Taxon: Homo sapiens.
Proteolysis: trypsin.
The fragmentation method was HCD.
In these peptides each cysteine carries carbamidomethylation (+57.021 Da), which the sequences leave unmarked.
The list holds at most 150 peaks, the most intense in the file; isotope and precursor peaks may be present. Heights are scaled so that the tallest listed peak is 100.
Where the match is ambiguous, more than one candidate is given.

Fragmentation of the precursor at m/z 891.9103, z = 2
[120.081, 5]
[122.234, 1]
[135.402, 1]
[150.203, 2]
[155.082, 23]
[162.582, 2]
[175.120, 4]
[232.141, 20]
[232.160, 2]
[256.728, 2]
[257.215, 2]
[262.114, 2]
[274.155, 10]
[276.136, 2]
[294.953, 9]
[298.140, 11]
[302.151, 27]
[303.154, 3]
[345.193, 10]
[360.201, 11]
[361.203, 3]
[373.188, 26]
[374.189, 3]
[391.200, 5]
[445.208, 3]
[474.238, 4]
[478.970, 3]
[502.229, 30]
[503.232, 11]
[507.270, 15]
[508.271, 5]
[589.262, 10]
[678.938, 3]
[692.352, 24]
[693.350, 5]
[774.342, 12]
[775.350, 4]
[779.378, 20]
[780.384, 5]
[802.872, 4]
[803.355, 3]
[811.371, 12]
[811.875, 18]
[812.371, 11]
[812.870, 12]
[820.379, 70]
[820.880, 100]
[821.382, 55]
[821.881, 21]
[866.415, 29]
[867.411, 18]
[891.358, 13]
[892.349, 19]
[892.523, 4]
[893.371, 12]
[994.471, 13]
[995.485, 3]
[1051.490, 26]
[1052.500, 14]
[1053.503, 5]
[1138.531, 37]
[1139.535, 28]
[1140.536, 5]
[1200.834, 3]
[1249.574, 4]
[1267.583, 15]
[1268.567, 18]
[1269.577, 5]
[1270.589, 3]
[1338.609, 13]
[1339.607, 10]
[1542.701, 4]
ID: [Acetyl]-TPGFAESGQSSGQFQGR (prob. 0.99)
Molecular formula: C75H111N23O28
Explained intensity: 83%
Source protein: Aryl hydrocarbon receptor nuclear translocator 2 (ARNT2, Q9HBZ2)
Residues: 636-652
Neutral mass: 1781.806 Da
Identified fragments: 175.120 [y1] | 232.141 [y2] | 360.201 [y3] | 507.270 [y4] | 692.352 [y6] | 779.378 [y7] | 866.415 [y8] | 994.471 [y9] | 1051.490 [y10] | 1138.531 [y11] | 1267.583 [y12] | 1338.609 [y13] | 1542.701 [y15] | 820.379 [y16^2+] | 298.140 [b3] | 445.208 [b4] | 1249.574 [y12-H2O] | 811.371 [y16-H2O^2+] | 811.875 [y16-NH3^2+] | 155.082 [int PG] | 276.136 [int QF] | 302.151 [int PGF] | 373.188 [int PGFA] | 502.229 [int PGFAE] | 589.262 [int PGFAES] | 120.081 [immonium F] | 303.154 [int PGF iso1] | 361.203 [y3 iso1] | 374.189 [int PGFA iso1] | 503.232 [int PGFAE iso1] | 508.271 [y4 iso1] | 693.350 [y6 iso1] | 780.384 [y7 iso1] | 812.371 [y16-NH3^2+ iso1] | 812.870 [y16-NH3^2+ iso2] | 820.880 [y16^2+ iso1] | 821.382 [y16^2+ iso2] | 821.881 [y16^2+ iso3] | 867.411 [y8 iso1] | 1052.500 [y10 iso1] | 1053.503 [y10 iso2] | 1139.535 [y11 iso1] | 1140.536 [y11 iso2] | 1339.607 [y13 iso1]